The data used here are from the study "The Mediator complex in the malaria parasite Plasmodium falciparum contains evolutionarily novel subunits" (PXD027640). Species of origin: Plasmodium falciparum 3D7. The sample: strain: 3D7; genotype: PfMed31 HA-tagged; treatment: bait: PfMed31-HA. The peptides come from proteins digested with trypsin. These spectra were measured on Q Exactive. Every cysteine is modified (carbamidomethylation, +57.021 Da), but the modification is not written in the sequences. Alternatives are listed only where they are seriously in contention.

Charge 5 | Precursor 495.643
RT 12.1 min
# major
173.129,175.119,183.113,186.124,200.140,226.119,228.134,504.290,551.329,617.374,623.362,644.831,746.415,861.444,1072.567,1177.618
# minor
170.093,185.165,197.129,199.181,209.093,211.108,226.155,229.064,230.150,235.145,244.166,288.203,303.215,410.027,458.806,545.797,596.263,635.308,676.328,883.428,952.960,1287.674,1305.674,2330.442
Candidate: LNMNVHMNNTQSTKDEISNKR, 0.99
Modifications: none | Molecular formula: C99H168N34O36S2 | Backbone bonds with an ion: 11 of 20 | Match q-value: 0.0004 | Organism: Plasmodium falciparum | Measured neutral mass: 2473.179 Da
Peaks accounted for: 175.119 y1; 200.140 a2; 211.108 b2-NH3; 228.134 b2; 230.150 TK internal; 303.215 y2; 504.290 y4; 545.797 y9++; 617.374 y5; 644.831 y11-NH3++; 746.415 y6; 861.444 y7; 883.428 y15++; 1072.567 y9-H2O; 1177.618 y10; 1287.674 y11-H2O; 1305.674 y11